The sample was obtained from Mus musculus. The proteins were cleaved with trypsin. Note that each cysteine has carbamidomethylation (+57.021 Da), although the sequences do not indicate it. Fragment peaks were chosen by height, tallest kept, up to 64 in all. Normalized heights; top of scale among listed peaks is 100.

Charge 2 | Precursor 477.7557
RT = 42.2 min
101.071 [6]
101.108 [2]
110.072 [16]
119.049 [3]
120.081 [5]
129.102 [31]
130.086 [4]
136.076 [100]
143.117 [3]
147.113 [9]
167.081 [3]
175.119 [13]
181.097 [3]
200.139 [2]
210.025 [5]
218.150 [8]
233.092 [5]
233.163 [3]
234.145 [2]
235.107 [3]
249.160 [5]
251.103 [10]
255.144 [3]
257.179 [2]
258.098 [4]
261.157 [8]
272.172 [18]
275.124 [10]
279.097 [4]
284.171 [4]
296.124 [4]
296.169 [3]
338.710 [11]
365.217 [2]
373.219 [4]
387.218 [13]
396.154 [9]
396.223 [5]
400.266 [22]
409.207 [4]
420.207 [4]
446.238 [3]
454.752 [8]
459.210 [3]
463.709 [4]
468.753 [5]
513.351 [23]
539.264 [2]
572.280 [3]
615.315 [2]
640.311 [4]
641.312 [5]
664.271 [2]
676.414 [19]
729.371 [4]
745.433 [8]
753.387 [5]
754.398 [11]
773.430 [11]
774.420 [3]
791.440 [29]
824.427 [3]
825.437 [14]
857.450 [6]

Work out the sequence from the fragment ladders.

Converting the precursor at m/z 477.7557 (2+) to neutral mass gives 953.497 Da.

y series from the C-terminal end, starting value H2O + H+ (19.018):
y1 175.119: +156.101 = R
y2 272.172: +97.053 = P
y3 400.266: +128.094 = K
y4 513.351: +113.085 = L/I
y5 676.414: +163.063 = Y
y6 791.440: +115.026 = tentatively D
The last y ion falls 163.06 short of MH+, which corresponds to Y

Partial sequence: Y[115.026]YLKPR. Read L as L or I.

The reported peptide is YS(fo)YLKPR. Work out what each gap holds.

- S(fo): calculated 115.027, observed 115.026
Calculated mass 953.497 Da; observed 953.497 Da.

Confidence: fairly high, 90%
Fragment matches:
136.08  immonium Y
791.44  y6
513.35  y4
400.27  y3
676.41  y5
272.17  y2
175.12  y1
387.22  y6-H2O++
773.43  y6-H2O
338.71  y5++
251.10  a2
396.22  y6++
468.75  prec-H2O++
279.10  b2
255.14  y2-NH3
774.42  y6-NH3
257.18  y4++
101.11  immonium K